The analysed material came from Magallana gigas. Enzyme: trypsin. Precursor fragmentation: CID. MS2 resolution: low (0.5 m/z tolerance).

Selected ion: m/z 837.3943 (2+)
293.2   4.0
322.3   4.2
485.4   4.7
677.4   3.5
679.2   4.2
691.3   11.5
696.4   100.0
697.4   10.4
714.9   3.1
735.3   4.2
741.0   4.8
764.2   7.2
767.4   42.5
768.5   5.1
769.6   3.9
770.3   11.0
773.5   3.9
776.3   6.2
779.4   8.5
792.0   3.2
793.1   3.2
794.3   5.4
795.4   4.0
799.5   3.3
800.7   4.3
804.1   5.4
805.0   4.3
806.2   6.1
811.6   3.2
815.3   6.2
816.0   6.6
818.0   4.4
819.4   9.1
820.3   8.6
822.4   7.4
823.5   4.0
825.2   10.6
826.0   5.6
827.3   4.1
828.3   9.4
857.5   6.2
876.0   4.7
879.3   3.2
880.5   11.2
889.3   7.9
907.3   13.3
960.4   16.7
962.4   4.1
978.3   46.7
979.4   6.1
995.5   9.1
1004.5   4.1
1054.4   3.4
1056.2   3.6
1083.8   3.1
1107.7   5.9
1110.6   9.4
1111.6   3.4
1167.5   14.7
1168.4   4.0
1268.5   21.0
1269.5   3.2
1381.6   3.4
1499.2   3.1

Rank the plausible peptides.
YEITGDDLAPNYFR
Match probability: 0.99
Close rivals: none

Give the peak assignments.
  322.3 y2
  485.4 y3
  696.4 y5
  767.4 y6
  880.5 y7
  995.5 y8
  1110.6 y9
  1167.5 y10
  1268.5 y11
  1381.6 y12
  691.3 y12++
  293.2 b2
  794.3 b7
  907.3 b8
  978.3 b9
  776.3 b7-H2O
  889.3 b8-H2O
  960.4 b9-H2O
  828.3 parent-H2O++
  697.4 y5 13C
  768.5 y6 13C
  979.4 b9 13C
  1111.6 y9 13C
  1168.4 y10 13C
  1269.5 y11 13C

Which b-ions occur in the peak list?
b2, b7, b8 and b9.